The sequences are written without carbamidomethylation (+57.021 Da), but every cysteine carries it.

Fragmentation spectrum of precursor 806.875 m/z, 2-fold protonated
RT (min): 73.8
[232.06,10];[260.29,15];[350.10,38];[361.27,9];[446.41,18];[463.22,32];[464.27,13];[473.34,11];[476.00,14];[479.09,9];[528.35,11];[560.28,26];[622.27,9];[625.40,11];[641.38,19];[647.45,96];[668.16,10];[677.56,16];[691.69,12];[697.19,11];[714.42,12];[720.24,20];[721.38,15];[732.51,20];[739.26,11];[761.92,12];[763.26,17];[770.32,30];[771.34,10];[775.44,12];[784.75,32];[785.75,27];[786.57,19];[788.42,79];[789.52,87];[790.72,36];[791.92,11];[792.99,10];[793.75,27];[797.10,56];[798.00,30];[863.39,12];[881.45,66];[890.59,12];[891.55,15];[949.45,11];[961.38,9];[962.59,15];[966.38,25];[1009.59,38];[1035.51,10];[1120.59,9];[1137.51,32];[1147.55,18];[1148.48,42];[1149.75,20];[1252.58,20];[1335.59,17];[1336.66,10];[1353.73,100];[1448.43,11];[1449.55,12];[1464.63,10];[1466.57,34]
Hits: {"CVTDQQAYSNWLK": "near certain"}
Mods: only the fixed ones
Molecular formula: C70H105N19O23S
Theoretical neutral mass: 1611.7351 Da
Share of listed intensity explained: 40%
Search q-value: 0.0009
Source protein: Uncharacterized protein YKL023W (YKL023W, P36103)
Species: Saccharomyces cerevisiae
Peak identities:
[232.06,10] = a2;[260.29,15] = y2;[350.10,38] = unassigned;[361.27,9] = b3;[446.41,18] = y3;[463.22,32] = unassigned;[464.27,13] = unassigned;[473.34,11] = unassigned;[476.00,14] = b4;[479.09,9] = unassigned;[528.35,11] = unassigned;[560.28,26] = y4;[622.27,9] = unassigned;[625.40,11] = unassigned;[641.38,19] = unassigned;[647.45,96] = y5;[668.16,10] = unassigned;[677.56,16] = y11++;[691.69,12] = unassigned;[697.19,11] = unassigned;[714.42,12] = b6-H2O;[720.24,20] = unassigned;[721.38,15] = unassigned;[732.51,20] = unassigned;[739.26,11] = unassigned;[761.92,12] = unassigned;[763.26,17] = unassigned;[770.32,30] = unassigned;[771.34,10] = unassigned;[775.44,12] = unassigned;[784.75,32] = unassigned;[785.75,27] = unassigned;[786.57,19] = unassigned;[788.42,79] = unassigned;[789.52,87] = unassigned;[790.72,36] = unassigned;[791.92,11] = unassigned;[792.99,10] = unassigned;[793.75,27] = unassigned;[797.10,56] = unassigned;[798.00,30] = unassigned;[863.39,12] = y7-H2O;[881.45,66] = y7;[890.59,12] = unassigned;[891.55,15] = unassigned;[949.45,11] = b8-NH3;[961.38,9] = unassigned;[962.59,15] = unassigned;[966.38,25] = b8;[1009.59,38] = y8;[1035.51,10] = b9-H2O;[1120.59,9] = y9-NH3;[1137.51,32] = y9;[1147.55,18] = unassigned;[1148.48,42] = unassigned;[1149.75,20] = unassigned;[1252.58,20] = y10;[1335.59,17] = b11-H2O or y11-H2O;[1336.66,10] = unassigned;[1353.73,100] = y11;[1448.43,11] = unassigned;[1449.55,12] = b12-NH3;[1464.63,10] = unassigned;[1466.57,34] = b12

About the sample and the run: The specimen is from Saccharomyces cerevisiae. The sample: material: mother cells; treatment: alpha-factor synchronization; time: one cell cycle after G1 release; fraction: fraction 8. Protein cleavage by trypsin. Run on LTQ Orbitrap. MS2 resolution: low (0.5 m/z tolerance).